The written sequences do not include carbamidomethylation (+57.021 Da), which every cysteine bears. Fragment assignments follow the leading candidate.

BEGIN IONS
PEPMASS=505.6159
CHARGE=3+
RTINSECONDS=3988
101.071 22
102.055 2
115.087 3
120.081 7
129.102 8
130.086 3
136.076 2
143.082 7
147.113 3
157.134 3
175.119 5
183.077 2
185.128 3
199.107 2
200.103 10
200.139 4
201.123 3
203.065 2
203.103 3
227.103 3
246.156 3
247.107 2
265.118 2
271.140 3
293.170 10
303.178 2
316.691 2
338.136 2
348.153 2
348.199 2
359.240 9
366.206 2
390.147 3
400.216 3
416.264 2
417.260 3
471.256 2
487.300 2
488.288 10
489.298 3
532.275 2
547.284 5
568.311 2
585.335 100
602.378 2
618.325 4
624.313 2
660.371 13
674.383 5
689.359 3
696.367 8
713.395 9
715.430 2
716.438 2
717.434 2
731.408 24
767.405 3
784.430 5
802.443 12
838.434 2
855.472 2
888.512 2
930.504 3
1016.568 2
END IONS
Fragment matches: 101.071 -> imm Q, 102.055 -> imm E, 115.087 -> int AA-CO, 120.081 -> imm F, 143.082 -> int AA, 157.134 -> int LA-CO, 175.119 -> y1, 185.128 -> int LA, 199.107 -> int PE-CO, 200.103 -> int AQ, 200.139 -> b2, 227.103 -> int PE, 246.156 -> y2, 271.140 -> int AAQ, 293.170 -> y5 2+, 348.153 -> int EAF, 348.199 -> y6-H2O 2+, 359.240 -> y3, 366.206 -> b7 2+, 400.216 -> b4, 471.256 -> y4-NH3, 547.284 -> b5, 568.311 -> y5-NH3, 585.335 -> y5, 660.371 -> b6, 696.367 -> y6-NH3, 713.395 -> y6, 731.408 -> b7, 767.405 -> y7-NH3, 784.430 -> y7, 802.443 -> b8, 838.434 -> y8-NH3, 855.472 -> y8, 930.504 -> b9
Match: AKEAFLAAQPELAR (99%)
Monoisotopic mass: 1513.8253 Da | Precursor error: +0.4 ppm | Explained intensity: 77% | Backbone bonds with an ion: 10 of 13 | Observed mass: 1513.826 Da | Stretches of unproven order: A1-K2, E3-A4, P10-E11

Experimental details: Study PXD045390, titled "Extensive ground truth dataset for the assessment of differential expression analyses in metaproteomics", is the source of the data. Enzymatic digestion was performed using trypsin. MS2 spectra: HCD, acquired on Orbitrap Exploris 480.